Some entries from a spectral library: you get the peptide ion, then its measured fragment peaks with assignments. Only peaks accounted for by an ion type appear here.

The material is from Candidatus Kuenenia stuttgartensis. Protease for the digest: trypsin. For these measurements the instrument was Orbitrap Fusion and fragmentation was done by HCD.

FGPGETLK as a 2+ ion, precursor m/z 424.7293
(120.082,100) F immonium|(129.103,49) y1-H2O|(130.087,33) y1-NH3|
(147.114,48) y1|(177.103,15) a2|(205.098,11) b2|
(260.198,5) y2|(284.126,14) int(PGE)|(288.121,5) int(GET)|
(322.686,39) y6++|(341.147,4) int(GPGE)|(361.247,11) y3|
(385.174,11) int(PGET)|(547.312,34) y5|(644.365,27) y6|
(701.387,39) y7
Reliability: very strong

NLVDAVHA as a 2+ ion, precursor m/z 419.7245
(187.072,2) int(DA)|(200.141,100) a2|(209.105,13) y2-H2O|
(211.109,2) b2-NH3|(215.104,7) int(VD)|(227.115,97) y2|
(228.135,15) b2|(237.136,7) int(VH)|(286.141,17) int(VDA)|
(308.173,5) y3-H2O|(309.194,2) b3-H2O|(310.178,2) b3-NH3|
(326.184,10) y3|(327.204,4) b3|(385.210,2) int(VDAV)|
(397.222,9) y4|(423.201,11) int(DAVH)|(494.239,2) y5-H2O|
(512.249,26) y5|(593.308,2) y6-H2O|(611.318,22) y6
Reliability: very strong

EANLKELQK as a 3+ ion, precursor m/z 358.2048
(129.103,100) y1-H2O|(130.087,25) y1-NH3|(147.114,29) y1|
(173.093,5) a2|(183.078,27) b2-H2O|(186.088,10) int(AN)|
(242.151,9) int(LQ)|(242.188,4) int(LK)|(257.162,17) y2-H2O|
(258.146,39) y2-NH3|(275.173,12) y2|(297.121,35) b3-H2O|
(314.689,7) y5-NH3++|(323.202,6) y5++|(371.230,8) y3-NH3|
(379.744,5) y6++|(388.258,16) y3|(410.206,5) b4-H2O|
(428.252,7) y7-NH3++|(436.766,3) y7++|(499.290,19) y4-H2O|
(500.274,3) y4-NH3|(517.301,28) y4|(645.397,24) y5|
(667.345,7) b6-H2O|(758.482,6) y6
Reliability: very strong

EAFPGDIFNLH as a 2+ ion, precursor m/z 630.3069
(120.081,96) F immonium|(155.082,12) int(PG)|(156.078,42) y1|
(173.093,27) a2|(183.077,20) b2-H2O|(201.088,70) b2|
(270.110,29) int(PGD)|(383.194,12) int(PGDI)|(383.206,15) y3|
(456.734,100) y8++|(530.275,34) y4|(643.359,14) y5|
(644.307,14) int(PGDIFN)|(815.409,40) y7|(912.462,96) y8
Reliability: very strong

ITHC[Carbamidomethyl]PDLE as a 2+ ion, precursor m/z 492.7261
(130.051,27) y1-H2O|(148.061,91) y1|(197.130,7) b2-H2O|
(215.140,11) b2|(261.146,22) y2|(326.173,16) int(PDL)|
(334.189,10) b3-H2O|(352.200,27) b3|(362.660,45) b6++|
(373.120,22) int(C[Carbamidomethyl]PD)|(399.147,30) int(THC[Carbamidomethyl])|(484.237,22) a4|
(486.205,8) int(C[Carbamidomethyl]PDL)|(510.180,31) int(HC[Carbamidomethyl]PD)|(512.232,56) b4|
(609.291,6) b5|(706.302,7) b6-H2O|(724.313,100) b6|
(809.403,11) a7|(837.398,16) b7|(871.368,8) y7
Reliability: very strong

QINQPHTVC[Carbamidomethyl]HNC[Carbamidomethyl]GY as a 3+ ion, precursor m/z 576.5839
(133.044,23) C(cam) immonium|(136.076,100) Y immonium|(182.082,47) y1|
(214.156,80) a2|(224.141,21) b2-H2O|(225.125,35) b2-NH3|
(339.168,70) b3-NH3|(350.682,20) b6-H2O++|(356.195,37) b3|
(399.135,40) y3|(401.205,20) b7-H2O++|(466.243,35) b4-H2O|
(570.584,37) precursor-H2O+++|(574.227,39) y9++|(599.285,20) b10-H2O++|
(613.748,23) y10-H2O++|(614.245,25) y10-NH3++|(622.753,98) y10++|
(650.239,29) y5|(656.307,22) b11-H2O++|(678.270,24) y11-NH3++|
(743.805,25) y12++|(810.271,48) y6|(909.340,29) y7|
(1010.387,65) y8|(1244.500,49) y10
Reliability: very strong